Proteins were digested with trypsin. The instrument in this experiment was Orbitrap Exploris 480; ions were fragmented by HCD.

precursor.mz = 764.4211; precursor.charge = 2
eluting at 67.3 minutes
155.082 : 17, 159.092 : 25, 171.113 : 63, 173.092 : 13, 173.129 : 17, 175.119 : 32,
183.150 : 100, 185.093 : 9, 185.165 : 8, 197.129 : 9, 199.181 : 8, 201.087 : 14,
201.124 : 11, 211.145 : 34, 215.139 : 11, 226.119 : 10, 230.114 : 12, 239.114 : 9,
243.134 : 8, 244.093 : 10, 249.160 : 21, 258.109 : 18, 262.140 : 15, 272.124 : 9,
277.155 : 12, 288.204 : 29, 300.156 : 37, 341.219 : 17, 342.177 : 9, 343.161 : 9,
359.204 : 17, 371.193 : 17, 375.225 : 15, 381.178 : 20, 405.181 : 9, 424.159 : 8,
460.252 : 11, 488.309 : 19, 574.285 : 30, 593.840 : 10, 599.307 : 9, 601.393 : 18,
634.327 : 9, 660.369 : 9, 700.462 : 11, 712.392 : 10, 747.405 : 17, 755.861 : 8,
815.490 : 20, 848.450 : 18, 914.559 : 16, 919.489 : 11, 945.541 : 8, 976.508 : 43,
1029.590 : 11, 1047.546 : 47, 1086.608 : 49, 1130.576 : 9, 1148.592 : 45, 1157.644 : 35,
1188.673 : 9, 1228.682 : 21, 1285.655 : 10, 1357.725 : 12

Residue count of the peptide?
Number of residues: 15.

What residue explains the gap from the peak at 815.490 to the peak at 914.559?
A difference of 99.069 is observed; it matches valine (V), residue mass 99.068.

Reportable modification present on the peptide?
No reportable modification.

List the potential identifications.
AVEAAGDVDVLLLDK, probability 90%

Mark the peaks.
y2 (262.14) | y3 (375.23) | y4 (488.31) | y5 (601.39) | y6 (700.46) | y7 (815.49) | y8 (914.56) | y9 (1029.59) | y10 (1086.61) | y11 (1157.64) | y12 (1228.68) | y13 (1357.73) | b2 (171.11) | b3 (300.16) | b4 (371.19) | internal AGD (244.09) | internal EAA (272.12) | internal AGDV (343.16)

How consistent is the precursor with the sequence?
Calculation gives m/z 764.4169, hence an error of +5.5 ppm.

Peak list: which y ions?
y2, y3, y4, y5, y6, y7, y8, y9, y10, y11, y12 and y13.

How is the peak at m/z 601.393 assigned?
At m/z 601.393 the ion is y5, which denotes the last 5 residues (LLLDK), charge 1+.

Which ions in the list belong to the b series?
b2, b3 and b4.